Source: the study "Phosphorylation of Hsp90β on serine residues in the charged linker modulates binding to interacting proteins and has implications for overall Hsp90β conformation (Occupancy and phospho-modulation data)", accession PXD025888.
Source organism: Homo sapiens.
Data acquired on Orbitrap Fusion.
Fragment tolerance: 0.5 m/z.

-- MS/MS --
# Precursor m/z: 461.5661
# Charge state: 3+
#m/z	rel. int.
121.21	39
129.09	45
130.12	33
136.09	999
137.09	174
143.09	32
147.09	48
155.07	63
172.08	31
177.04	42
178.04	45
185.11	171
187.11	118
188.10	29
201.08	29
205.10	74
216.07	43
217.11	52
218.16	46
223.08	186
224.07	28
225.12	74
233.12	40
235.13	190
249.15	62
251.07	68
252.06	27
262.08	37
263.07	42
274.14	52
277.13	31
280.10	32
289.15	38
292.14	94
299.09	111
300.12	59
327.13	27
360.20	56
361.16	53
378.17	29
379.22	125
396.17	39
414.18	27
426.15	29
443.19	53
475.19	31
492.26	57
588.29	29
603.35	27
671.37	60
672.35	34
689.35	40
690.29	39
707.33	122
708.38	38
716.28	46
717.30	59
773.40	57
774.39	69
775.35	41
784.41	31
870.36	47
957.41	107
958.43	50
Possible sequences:
  VYYSYSQISHK(+8) 99%
Mods: a heavy SILAC label on K11
Intensity explained: 43%
Backbone bonds with an ion: 8 of 10
From protein: Tuftelin-interacting protein 11 (TFIP11, Q9UBB9)
Position in protein: 278-288
Protein's organism: Homo sapiens
Observed mass: 1381.676 Da
Annotated peaks: 136.09 -> Imm-Y, 155.07 -> y1, 235.13 -> a2, 263.07 -> b2, 274.14 -> y2-H2O, 292.14 -> y2, 379.22 -> y3, 426.15 -> b3, 475.19 -> y4-NH3, 492.26 -> y4, 707.33 -> y6, 708.38 -> y6 isotope, 870.36 -> y7, 957.41 -> y8, 958.43 -> y8 isotope